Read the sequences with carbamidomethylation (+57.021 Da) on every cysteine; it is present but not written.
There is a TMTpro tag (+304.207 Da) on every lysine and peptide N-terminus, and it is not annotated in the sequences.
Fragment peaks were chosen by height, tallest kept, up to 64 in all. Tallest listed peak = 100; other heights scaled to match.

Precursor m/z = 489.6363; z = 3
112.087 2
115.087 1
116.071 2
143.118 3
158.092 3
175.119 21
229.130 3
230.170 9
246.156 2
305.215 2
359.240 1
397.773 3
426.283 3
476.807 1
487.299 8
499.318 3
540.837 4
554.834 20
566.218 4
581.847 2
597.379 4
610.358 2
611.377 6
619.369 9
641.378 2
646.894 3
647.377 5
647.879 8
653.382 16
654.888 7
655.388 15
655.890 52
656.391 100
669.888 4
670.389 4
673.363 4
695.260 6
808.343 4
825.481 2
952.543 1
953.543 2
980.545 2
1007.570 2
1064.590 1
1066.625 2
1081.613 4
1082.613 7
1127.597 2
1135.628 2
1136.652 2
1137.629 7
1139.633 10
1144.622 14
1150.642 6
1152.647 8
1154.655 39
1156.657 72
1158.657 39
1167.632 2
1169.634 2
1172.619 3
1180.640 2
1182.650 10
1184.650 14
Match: GKGEQIAR [good]
PTMs: only the fixed ones; Chemical formula: C51[13C]14H113N15[15N]4O18; Precursor error: +0.6 ppm; Bond coverage: 6 of 7; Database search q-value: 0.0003; Protein match: Ras-related protein Rab-10 (Rab10, P61027); Taxon: Mus musculus; Precursor neutral mass: 1465.887 Da; Residues whose order the peaks leave open: G1-K2
Assignments:
175.119,y1+ +R
246.156,y2+ +A
359.240,y3+ +I
487.299,y4+ +Q
673.363,y6+ +GE
397.773,b2++ +GK
426.283,b3++ +G
554.834,b5++ +EQ
611.377,b6++ +I
646.894,b7++ +A
158.092,y1-NH3+
229.130,y2-NH3+
112.087,imm. R-NH3
305.215,tag ion

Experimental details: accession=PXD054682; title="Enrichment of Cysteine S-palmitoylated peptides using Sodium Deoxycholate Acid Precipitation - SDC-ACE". Species in the dataset: Acyrthosiphon pisum and Mus musculus. Sample details: material: tissue membrane protein fraction (pooled TMT mix of six tissues); tmt channels: kidney, heart, brain, liver, brown adipose tissue, white adipose tissue (2 replicates each), tissue mixture; extract: SDC-ACE enriched de-palmitoylated peptides; method: TMTpro labelling, high pH RP fractionation, Orbitrap Exploris 480, HCD; fraction: high pH fraction 05. Protease used: trypsin. The technique used to fragment the peptides was HCD.